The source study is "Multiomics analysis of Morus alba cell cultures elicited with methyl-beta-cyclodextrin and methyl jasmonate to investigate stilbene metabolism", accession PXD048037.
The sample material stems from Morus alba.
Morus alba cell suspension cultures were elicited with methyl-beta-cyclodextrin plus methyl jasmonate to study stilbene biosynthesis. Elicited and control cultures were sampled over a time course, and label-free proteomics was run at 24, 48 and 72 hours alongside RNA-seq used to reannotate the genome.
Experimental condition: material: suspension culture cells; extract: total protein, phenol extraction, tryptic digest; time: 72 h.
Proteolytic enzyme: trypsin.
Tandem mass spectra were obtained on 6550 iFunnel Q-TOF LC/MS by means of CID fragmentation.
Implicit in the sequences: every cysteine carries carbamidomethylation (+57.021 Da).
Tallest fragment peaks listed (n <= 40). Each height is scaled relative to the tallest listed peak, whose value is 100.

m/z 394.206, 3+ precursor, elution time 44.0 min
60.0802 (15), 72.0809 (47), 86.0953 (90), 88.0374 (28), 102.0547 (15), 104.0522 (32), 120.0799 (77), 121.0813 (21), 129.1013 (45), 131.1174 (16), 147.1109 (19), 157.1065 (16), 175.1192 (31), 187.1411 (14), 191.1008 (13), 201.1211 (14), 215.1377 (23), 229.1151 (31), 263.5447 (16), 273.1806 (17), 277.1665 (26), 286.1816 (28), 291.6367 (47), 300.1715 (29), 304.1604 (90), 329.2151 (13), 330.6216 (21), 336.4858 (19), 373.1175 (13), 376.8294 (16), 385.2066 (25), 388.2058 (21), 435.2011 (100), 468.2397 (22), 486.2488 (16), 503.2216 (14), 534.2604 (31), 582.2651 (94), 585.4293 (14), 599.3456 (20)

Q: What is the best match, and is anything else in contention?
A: LKDIEFMER
ID confidence: confident

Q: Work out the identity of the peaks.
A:
y(1): 175.1192
y(2): 304.1604
y(3): 435.2011
y(4): 582.2651
y(4) 2+: 291.6367
y(8) 2+: 534.2604
b(5): 599.3456
b(5) 2+: 300.1715
y(1)-H2O: 157.1065
a(3): 329.2151
parent-H2O 3+: 388.2058
DI-CO internal: 201.1211
DI internal: 229.1151
Imm-L/I: 86.0953
Imm-D: 88.0374
Imm-E: 102.0547
Imm-M: 104.0522
Imm-F: 120.0799
Imm-F 13C: 121.0813

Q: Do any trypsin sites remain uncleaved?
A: The chain stayed uncut after K2, which makes 1.

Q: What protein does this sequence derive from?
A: Obg-like ATPase 1 (L484_025998, W9R7J9, Morus notabilis), residues 156 to 164.

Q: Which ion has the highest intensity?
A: Ion y(3) is the peak at m/z 435.2011: the last 3 residues (MER), charge 1+.

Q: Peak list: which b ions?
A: b5.